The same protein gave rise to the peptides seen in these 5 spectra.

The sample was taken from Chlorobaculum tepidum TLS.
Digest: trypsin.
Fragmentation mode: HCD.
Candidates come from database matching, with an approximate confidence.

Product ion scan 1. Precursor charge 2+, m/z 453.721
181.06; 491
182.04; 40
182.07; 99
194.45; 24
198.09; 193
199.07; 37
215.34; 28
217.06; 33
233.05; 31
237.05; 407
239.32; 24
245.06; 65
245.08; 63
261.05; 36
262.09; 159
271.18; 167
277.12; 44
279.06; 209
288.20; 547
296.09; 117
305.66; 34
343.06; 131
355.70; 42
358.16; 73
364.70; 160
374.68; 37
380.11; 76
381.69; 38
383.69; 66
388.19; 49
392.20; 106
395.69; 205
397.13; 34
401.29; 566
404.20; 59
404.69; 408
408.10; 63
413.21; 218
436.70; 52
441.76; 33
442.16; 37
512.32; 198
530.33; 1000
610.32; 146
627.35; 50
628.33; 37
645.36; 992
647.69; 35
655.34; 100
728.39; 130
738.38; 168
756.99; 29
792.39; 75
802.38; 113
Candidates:
1. NM[Oxidation]DEILR (99%)
Marked peaks:
181.06; 491 [unassigned]
182.04; 40 [unassigned]
182.07; 99 [unassigned]
194.45; 24 [unassigned]
198.09; 193 [b2-64]
199.07; 37 [unassigned]
215.34; 28 [unassigned]
217.06; 33 [unassigned]
233.05; 31 [unassigned]
237.05; 407 [unassigned]
239.32; 24 [unassigned]
245.06; 65 [b2-17]
245.08; 63 [DE internal]
261.05; 36 [unassigned]
262.09; 159 [b2]
271.18; 167 [y2-17]
277.12; 44 [unassigned]
279.06; 209 [unassigned]
288.20; 547 [y2]
296.09; 117 [unassigned]
305.66; 34 [unassigned]
343.06; 131 [unassigned]
355.70; 42 [unassigned]
358.16; 73 [DEI internal]
364.70; 160 [unassigned]
374.68; 37 [unassigned]
380.11; 76 [unassigned]
381.69; 38 [unassigned]
383.69; 66 [unassigned]
388.19; 49 [y6-17^2+]
392.20; 106 [unassigned]
395.69; 205 [unassigned]
397.13; 34 [unassigned]
401.29; 566 [y3]
404.20; 59 [unassigned]
404.69; 408 [unassigned]
408.10; 63 [unassigned]
413.21; 218 [unassigned]
436.70; 52 [unassigned]
441.76; 33 [unassigned]
442.16; 37 [b4-64]
512.32; 198 [y4-18]
530.33; 1000 [y4]
610.32; 146 [unassigned]
627.35; 50 [y5-18]
628.33; 37 [y5-17]
645.36; 992 [y5]
647.69; 35 [unassigned]
655.34; 100 [unassigned]
728.39; 130 [y6-64]
738.38; 168 [unassigned]
756.99; 29 [unassigned]
792.39; 75 [y6]
802.38; 113 [unassigned]

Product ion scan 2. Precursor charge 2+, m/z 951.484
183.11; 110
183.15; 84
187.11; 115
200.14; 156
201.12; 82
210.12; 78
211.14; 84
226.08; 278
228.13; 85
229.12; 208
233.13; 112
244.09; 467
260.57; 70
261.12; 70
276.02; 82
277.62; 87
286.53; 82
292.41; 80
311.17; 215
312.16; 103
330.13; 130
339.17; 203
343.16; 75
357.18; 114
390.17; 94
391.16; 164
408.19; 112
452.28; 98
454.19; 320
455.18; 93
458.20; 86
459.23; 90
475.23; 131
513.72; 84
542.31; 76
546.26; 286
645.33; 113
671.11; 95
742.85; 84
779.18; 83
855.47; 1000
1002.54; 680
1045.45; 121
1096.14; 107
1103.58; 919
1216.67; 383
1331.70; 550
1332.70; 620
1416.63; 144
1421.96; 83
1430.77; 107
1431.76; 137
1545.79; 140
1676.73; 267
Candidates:
1. ENLDVDITFPIVAANDR (99%)
Marked peaks:
183.11; 110 [unassigned]
183.15; 84 [PI-28 internal]
187.11; 115 [unassigned]
200.14; 156 [NL-28 internal]
201.12; 82 [LD-28 internal]
210.12; 78 [unassigned]
211.14; 84 [PI internal]
226.08; 278 [b2-18]
228.13; 85 [NL internal]
229.12; 208 [LD internal]
233.13; 112 [unassigned]
244.09; 467 [b2]
260.57; 70 [unassigned]
261.12; 70 [unassigned]
276.02; 82 [unassigned]
277.62; 87 [unassigned]
286.53; 82 [unassigned]
292.41; 80 [unassigned]
311.17; 215 [unassigned]
312.16; 103 [unassigned]
330.13; 130 [DVD internal]
339.17; 203 [b3-18]
343.16; 75 [NLD internal]
357.18; 114 [b3]
390.17; 94 [unassigned]
391.16; 164 [unassigned]
408.19; 112 [unassigned]
452.28; 98 [PIVAA internal]
454.19; 320 [b4-18]
455.18; 93 [b4-17]
458.20; 86 [y4-17]
459.23; 90 [unassigned]
475.23; 131 [y4]
513.72; 84 [unassigned]
542.31; 76 [unassigned]
546.26; 286 [y5]
645.33; 113 [y6]
671.11; 95 [unassigned]
742.85; 84 [unassigned]
779.18; 83 [unassigned]
855.47; 1000 [y8]
1002.54; 680 [y9]
1045.45; 121 [unassigned]
1096.14; 107 [unassigned]
1103.58; 919 [y10]
1216.67; 383 [y11]
1331.70; 550 [y12]
1332.70; 620 [y12 isotope]
1416.63; 144 [unassigned]
1421.96; 83 [unassigned]
1430.77; 107 [y13]
1431.76; 137 [y13 isotope]
1545.79; 140 [y14]
1676.73; 267 [unassigned]

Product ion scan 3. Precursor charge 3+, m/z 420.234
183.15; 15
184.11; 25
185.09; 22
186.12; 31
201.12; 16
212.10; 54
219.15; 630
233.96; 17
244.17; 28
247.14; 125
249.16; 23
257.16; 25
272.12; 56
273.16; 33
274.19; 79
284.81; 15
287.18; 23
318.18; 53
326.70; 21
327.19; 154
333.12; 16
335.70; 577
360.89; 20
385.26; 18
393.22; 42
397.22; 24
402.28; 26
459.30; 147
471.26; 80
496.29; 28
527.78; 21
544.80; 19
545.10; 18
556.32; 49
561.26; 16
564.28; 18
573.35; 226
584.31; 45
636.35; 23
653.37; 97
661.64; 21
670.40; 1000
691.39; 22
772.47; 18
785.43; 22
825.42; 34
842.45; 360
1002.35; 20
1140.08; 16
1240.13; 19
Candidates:
1. AVFVGDPNGKVR (99%)
Marked peaks:
183.15; 15 [unassigned]
184.11; 25 [PN-28 internal]
185.09; 22 [unassigned]
186.12; 31 [GK internal]
201.12; 16 [unassigned]
212.10; 54 [PN internal]
219.15; 630 [VF-28 internal]
233.96; 17 [unassigned]
244.17; 28 [unassigned]
247.14; 125 [VF internal]
249.16; 23 [unassigned]
257.16; 25 [y2-17]
272.12; 56 [VGD internal]
273.16; 33 [unassigned]
274.19; 79 [y2]
284.81; 15 [unassigned]
287.18; 23 [y5^2+]
318.18; 53 [b3]
326.70; 21 [unassigned]
327.19; 154 [y6-17^2+]
333.12; 16 [unassigned]
335.70; 577 [y6^2+]
360.89; 20 [unassigned]
385.26; 18 [y3-17]
393.22; 42 [y7^2+]
397.22; 24 [PNGK internal]
402.28; 26 [y3]
459.30; 147 [y4]
471.26; 80 [y9^2+]
496.29; 28 [PNGKV internal]
527.78; 21 [unassigned]
544.80; 19 [y10^2+]
545.10; 18 [unassigned]
556.32; 49 [y5-17]
561.26; 16 [unassigned]
564.28; 18 [unassigned]
573.35; 226 [y5]
584.31; 45 [unassigned]
636.35; 23 [unassigned]
653.37; 97 [y6-17]
661.64; 21 [unassigned]
670.40; 1000 [y6]
691.39; 22 [unassigned]
772.47; 18 [unassigned]
785.43; 22 [y7]
825.42; 34 [y8-17]
842.45; 360 [y8]
1002.35; 20 [unassigned]
1140.08; 16 [unassigned]
1240.13; 19 [unassigned]

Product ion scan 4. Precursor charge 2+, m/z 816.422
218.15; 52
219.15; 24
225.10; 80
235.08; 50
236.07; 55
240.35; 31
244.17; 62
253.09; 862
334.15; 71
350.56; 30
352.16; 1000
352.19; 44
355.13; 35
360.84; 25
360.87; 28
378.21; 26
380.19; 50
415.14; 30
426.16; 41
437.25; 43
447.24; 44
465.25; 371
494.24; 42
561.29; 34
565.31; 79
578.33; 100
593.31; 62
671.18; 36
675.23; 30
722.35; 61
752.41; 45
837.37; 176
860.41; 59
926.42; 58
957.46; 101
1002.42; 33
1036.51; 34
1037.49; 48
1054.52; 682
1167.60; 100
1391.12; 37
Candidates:
1. DHVIIPPANNVEDAK (99%)
Marked peaks:
218.15; 52 [y2]
219.15; 24 [unassigned]
225.10; 80 [a2]
235.08; 50 [b2-18]
236.07; 55 [unassigned]
240.35; 31 [unassigned]
244.17; 62 [unassigned]
253.09; 862 [b2]
334.15; 71 [b3-18]
350.56; 30 [unassigned]
352.16; 1000 [b3]
352.19; 44 [unassigned]
355.13; 35 [unassigned]
360.84; 25 [unassigned]
360.87; 28 [unassigned]
378.21; 26 [unassigned]
380.19; 50 [PPAN internal]
415.14; 30 [unassigned]
426.16; 41 [unassigned]
437.25; 43 [a4]
447.24; 44 [b4-18]
465.25; 371 [b4]
494.24; 42 [PPANN internal]
561.29; 34 [y5]
565.31; 79 [unassigned]
578.33; 100 [b5]
593.31; 62 [PPANNV internal]
671.18; 36 [unassigned]
675.23; 30 [unassigned]
722.35; 61 [unassigned]
752.41; 45 [unassigned]
837.37; 176 [unassigned]
860.41; 59 [y8]
926.42; 58 [unassigned]
957.46; 101 [y9]
1002.42; 33 [unassigned]
1036.51; 34 [y10-18]
1037.49; 48 [y10-17]
1054.52; 682 [y10]
1167.60; 100 [y11]
1391.12; 37 [unassigned]

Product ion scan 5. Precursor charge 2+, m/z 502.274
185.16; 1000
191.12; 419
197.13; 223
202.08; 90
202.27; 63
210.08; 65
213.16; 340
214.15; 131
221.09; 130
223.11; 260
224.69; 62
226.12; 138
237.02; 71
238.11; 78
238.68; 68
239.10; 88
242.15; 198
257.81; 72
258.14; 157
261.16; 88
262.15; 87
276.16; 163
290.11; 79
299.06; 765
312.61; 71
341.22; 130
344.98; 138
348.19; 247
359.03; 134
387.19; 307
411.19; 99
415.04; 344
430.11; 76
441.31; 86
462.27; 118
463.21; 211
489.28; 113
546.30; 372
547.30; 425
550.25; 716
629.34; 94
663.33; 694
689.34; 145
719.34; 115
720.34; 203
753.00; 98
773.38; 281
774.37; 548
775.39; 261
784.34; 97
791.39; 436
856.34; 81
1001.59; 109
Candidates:
1. VLQISDSNK (99%)
Marked peaks:
185.16; 1000 [a2]
191.12; 419 [unassigned]
197.13; 223 [unassigned]
202.08; 90 [SN internal]
202.27; 63 [unassigned]
210.08; 65 [unassigned]
213.16; 340 [b2]
214.15; 131 [LQ-28 internal]
221.09; 130 [unassigned]
223.11; 260 [y4-18^2+]
224.69; 62 [unassigned]
226.12; 138 [unassigned]
237.02; 71 [unassigned]
238.11; 78 [unassigned]
238.68; 68 [unassigned]
239.10; 88 [unassigned]
242.15; 198 [LQ internal]
257.81; 72 [unassigned]
258.14; 157 [unassigned]
261.16; 88 [y2]
262.15; 87 [unassigned]
276.16; 163 [unassigned]
290.11; 79 [unassigned]
299.06; 765 [unassigned]
312.61; 71 [unassigned]
341.22; 130 [b3]
344.98; 138 [unassigned]
348.19; 247 [y3]
359.03; 134 [unassigned]
387.19; 307 [y7-18^2+]
411.19; 99 [unassigned]
415.04; 344 [unassigned]
430.11; 76 [unassigned]
441.31; 86 [unassigned]
462.27; 118 [unassigned]
463.21; 211 [y4]
489.28; 113 [unassigned]
546.30; 372 [unassigned]
547.30; 425 [unassigned]
550.25; 716 [y5]
629.34; 94 [unassigned]
663.33; 694 [y6]
689.34; 145 [unassigned]
719.34; 115 [unassigned]
720.34; 203 [unassigned]
753.00; 98 [unassigned]
773.38; 281 [y7-18]
774.37; 548 [y7-17]
775.39; 261 [unassigned]
784.34; 97 [unassigned]
791.39; 436 [y7]
856.34; 81 [unassigned]
1001.59; 109 [unassigned]

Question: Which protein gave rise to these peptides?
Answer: Peroxiredoxin (CT1747, Q8KBN8).

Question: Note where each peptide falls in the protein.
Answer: ENLDVDITFPIVAANDR (85-101), AVFVGDPNGKVR (120-131), NMDEILR (143-149), VLQISDSNK (153-161), DHVIIPPANNVEDAK (176-190).

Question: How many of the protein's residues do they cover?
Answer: covered=60; length=211 residues; coverage=28%